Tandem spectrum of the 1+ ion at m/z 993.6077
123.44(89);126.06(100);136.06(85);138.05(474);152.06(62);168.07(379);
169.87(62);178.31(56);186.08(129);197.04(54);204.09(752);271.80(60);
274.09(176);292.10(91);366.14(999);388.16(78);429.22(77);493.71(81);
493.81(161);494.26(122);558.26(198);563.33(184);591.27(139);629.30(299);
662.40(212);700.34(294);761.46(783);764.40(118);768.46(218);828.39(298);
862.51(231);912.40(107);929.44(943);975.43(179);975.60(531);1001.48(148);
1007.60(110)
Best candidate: KPTHVVVTL
Certainty: 90%
Modifications: none | Formula: C46H80N12O12 | Calculated monoisotopic mass: 992.6019 Da | Error: -1.5 ppm | Bonds covered: 5 of 8 | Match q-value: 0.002 | Protein match: Protein RRP5 homolog (PDCD11, Q14690) | Protein positions: 1047-1055 | Residues the ladder does not order: K1-P2, T3-V5
Annotated peaks:
mz,ion
563.33,b5+
662.40,b6+
761.46,b7+
768.46,y7+
862.51,b8+
975.60,parent-H2O+

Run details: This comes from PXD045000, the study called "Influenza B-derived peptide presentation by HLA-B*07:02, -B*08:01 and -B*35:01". Taxon: Homo sapiens. Cryomilled cell lysis, HLA-I immunoaffinity purification with W6/32, acid elution, RP-HPLC fractionation pooled into 9 pools, iRT peptides spiked; DDA LC-MS/MS on Q Exactive Plus. Sample conditions: strain: C1R.B*35:01; material: B-lymphoblastoid cells; genotype: transfected with HLA-B*35:01; treatment: uninfected; extract: HLA class I peptides immunopurified with W6/32 antibody; fraction: pool 7. No protease digestion was performed before the peptides were measured.